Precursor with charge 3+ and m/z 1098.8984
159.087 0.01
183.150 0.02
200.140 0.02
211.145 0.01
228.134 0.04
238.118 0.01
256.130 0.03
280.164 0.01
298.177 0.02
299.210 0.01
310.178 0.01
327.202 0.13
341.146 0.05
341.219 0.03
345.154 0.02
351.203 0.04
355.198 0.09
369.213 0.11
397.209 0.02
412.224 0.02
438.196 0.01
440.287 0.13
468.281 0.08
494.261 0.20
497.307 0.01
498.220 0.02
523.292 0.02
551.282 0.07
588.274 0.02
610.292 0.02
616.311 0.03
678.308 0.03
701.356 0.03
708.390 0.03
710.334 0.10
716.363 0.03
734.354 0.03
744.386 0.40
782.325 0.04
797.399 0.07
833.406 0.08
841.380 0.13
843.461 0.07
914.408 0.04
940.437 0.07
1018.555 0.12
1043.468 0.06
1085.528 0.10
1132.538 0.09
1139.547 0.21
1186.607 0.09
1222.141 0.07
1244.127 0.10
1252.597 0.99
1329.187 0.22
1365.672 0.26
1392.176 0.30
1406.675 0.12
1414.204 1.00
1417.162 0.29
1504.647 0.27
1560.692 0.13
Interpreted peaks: y7 at 744.386, y8 +V at 843.461, y11 +TNQ at 1186.607, y22++ at 1244.127, y25++ +GGE at 1365.672, y26++ +P at 1414.204, b2 +LP at 211.145, b3 +S at 298.177, b4 +A at 369.213, b5 +V at 468.281, b11 at 1018.555, y2-H2O at 200.140, b3-H2O at 280.164, b4-H2O at 351.203, a2 at 183.150, a4 at 341.219, a5 at 440.287, internal PSA-H2O at 238.118, internal PSA at 256.130, internal PGGE at 341.146, internal PSAV at 355.198, internal GEPI at 397.209, internal PGGEP at 438.196, internal PGGEPI at 551.282
Candidate peptides:
  LPSAVPGGEPIPEGLLWLLMTNQVPTAEQAK plus a potassium ion in place of a proton (+37.956 Da), site not determined, 0.40
Neutral mass: 3293.673 Da

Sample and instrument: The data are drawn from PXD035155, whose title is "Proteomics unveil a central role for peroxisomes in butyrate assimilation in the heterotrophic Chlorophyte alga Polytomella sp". Taxonomy: Polytomella sp. SAG 198.80. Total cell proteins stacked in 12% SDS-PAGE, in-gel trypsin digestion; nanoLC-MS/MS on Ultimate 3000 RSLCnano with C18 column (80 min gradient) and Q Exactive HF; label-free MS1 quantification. Digestion of the proteins employed trypsin. Mass spectrometer: Q Exactive HF.